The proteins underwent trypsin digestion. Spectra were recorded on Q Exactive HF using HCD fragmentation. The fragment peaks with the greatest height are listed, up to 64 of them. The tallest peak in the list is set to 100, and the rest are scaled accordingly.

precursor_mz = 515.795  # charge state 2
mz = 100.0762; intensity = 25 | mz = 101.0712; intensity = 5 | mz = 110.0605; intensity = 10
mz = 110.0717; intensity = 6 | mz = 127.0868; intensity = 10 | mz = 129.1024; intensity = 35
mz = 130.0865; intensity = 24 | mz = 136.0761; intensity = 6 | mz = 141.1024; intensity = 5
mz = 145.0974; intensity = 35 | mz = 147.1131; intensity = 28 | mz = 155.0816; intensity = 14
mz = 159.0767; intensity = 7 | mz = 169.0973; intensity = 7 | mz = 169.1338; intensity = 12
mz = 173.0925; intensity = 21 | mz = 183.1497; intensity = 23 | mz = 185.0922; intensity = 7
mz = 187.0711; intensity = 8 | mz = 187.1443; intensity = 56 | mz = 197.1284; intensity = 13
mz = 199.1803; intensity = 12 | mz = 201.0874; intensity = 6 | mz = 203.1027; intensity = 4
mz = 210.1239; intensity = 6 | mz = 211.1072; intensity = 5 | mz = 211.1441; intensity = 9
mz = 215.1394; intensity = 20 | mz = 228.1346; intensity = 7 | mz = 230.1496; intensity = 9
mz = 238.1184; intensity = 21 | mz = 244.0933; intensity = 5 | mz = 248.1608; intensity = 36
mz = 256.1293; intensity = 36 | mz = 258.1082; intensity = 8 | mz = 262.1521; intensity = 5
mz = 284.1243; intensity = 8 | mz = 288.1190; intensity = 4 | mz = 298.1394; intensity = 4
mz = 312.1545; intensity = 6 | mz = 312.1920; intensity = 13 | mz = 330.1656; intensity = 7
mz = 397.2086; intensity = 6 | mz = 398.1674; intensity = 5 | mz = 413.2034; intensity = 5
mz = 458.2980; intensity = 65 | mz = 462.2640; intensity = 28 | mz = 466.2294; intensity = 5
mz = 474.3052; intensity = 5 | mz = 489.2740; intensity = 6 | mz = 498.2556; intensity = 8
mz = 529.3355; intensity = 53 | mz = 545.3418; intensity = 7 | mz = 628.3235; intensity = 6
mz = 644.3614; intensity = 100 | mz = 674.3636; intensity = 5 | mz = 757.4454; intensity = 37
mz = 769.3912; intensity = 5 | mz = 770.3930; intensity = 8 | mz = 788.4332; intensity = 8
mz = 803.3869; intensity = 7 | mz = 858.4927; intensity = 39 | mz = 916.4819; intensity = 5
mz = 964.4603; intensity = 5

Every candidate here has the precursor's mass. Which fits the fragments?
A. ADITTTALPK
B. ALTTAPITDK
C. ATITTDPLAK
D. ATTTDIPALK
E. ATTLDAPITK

E.

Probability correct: 99%
Explained peaks: 147.11 (y1); 248.16 (y2); 458.30 (y4); 529.34 (y5); 644.36 (y6); 757.45 (y7); 858.49 (y8); 173.09 (b2); 129.10 (y1-18); 130.09 (y1-17); 230.15 (y2-18); 155.08 (b2-18); 256.13 (b3-18); 145.10 (a2); 141.10 (internal-AP-28); 159.08 (internal-DA-28); 169.10 (internal-AP); 183.15 (internal-PI-28); 185.09 (internal-TT-18); 187.07 (internal-DA); 187.14 (internal-TL-28); 197.13 (internal-TL-18); 203.10 (internal-TT); 211.14 (internal-PI); 215.14 (internal-TL); 284.12 (internal-DAP); 312.15 (internal-TLD-18); 312.19 (internal-PIT); 330.17 (internal-TLD); 397.21 (internal-LDAP)